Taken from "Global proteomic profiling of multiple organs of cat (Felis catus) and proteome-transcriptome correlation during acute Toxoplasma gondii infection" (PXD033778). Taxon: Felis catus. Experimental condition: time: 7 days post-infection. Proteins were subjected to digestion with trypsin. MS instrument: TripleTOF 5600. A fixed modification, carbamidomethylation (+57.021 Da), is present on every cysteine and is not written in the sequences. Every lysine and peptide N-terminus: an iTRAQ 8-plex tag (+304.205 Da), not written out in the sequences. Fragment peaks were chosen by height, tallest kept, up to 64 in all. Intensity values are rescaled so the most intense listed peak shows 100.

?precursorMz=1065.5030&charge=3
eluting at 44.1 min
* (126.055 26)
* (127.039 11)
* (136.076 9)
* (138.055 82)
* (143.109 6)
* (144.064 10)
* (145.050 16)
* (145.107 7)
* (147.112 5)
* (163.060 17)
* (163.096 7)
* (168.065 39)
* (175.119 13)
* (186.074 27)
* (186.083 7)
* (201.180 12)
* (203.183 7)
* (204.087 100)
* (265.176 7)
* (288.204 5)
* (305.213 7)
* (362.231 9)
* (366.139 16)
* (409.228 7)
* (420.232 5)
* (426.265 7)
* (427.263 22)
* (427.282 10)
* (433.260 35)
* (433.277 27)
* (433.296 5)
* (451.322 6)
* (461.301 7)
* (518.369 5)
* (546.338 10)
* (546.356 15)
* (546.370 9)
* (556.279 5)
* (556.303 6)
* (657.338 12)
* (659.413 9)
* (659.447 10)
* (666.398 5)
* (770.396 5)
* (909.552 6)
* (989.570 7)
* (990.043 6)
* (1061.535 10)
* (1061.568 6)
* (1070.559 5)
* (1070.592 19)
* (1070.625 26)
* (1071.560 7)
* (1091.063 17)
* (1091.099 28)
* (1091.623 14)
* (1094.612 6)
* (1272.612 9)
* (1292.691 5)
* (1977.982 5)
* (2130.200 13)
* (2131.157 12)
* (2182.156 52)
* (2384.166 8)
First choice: no peptide assigned